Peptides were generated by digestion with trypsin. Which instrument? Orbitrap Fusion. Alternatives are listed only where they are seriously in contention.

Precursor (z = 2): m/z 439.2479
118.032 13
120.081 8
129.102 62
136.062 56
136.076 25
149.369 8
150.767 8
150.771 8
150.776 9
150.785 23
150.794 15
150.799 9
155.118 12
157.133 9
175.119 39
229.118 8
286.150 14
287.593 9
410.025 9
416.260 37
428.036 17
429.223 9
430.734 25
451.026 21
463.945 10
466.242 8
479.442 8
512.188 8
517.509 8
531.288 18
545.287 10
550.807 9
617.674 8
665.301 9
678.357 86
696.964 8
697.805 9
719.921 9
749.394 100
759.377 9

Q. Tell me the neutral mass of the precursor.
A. With 1.00728 as the proton mass, (m/z − 1.00728) × 2 = 876.481 Da.

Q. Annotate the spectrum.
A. 175.12: y1 | 416.26: y3 | 531.29: y4 | 678.36: y5 | 749.39: y6 | 286.15: y2-NH3 | 430.73: p-NH3 2+ | 229.12: int. DI | 120.08: imm(F)

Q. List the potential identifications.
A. KAFDIQR (prob. 0.99)

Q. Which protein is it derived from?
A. Plastid lipid-associated protein/fibrillin conserved domain-containing protein (CHLRE_07g325736v5, A0A2K3DJF7), residues 209 to 215.

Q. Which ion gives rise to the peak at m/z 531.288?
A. m/z 531.288 is assigned as y4, that is, the last 4 residues (DIQR), charge 1+.